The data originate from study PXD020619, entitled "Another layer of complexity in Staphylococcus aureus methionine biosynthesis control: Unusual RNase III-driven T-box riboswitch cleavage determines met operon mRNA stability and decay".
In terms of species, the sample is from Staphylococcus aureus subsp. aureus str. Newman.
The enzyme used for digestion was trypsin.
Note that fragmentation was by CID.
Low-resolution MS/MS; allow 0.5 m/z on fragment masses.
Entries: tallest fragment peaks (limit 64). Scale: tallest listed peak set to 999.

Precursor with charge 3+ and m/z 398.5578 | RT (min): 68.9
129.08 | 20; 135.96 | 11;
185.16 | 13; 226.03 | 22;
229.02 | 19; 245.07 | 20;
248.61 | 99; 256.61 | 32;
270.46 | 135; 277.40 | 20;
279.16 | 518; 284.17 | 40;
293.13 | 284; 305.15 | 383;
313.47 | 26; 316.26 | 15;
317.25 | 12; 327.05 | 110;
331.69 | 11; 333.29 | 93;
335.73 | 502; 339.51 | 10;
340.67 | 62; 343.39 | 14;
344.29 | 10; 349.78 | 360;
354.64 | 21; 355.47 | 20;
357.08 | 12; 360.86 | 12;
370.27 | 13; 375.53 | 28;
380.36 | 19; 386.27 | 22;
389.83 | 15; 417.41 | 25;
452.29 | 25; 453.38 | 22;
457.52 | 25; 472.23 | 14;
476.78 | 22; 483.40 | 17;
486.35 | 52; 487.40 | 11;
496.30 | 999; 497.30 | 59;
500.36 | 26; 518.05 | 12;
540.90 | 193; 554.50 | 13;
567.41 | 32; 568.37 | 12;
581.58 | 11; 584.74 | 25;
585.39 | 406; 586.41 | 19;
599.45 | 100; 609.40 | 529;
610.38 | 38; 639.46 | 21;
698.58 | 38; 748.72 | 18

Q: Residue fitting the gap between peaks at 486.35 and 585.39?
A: Taking the difference yields 99.04, in agreement with valine (V), residue mass 99.07.

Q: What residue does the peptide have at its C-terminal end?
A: That is lysine (K).

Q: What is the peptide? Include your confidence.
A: IKDEVLYWK
Confidence in the match: 99%
Other contenders: -

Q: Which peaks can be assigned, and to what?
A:
  248.61 y3++
  293.13 b5++
  305.15 y4++
  333.29 y2
  349.78 b6++
  476.78 y7++
  486.35 b4
  487.40 b4 isotope
  496.30 y3
  497.30 y3 isotope
  540.90 y8++
  567.41 b5-H2O
  568.37 b5-H2O isotope
  585.39 b5
  586.41 b5 isotope
  609.40 y4
  610.38 y4 isotope
  698.58 b6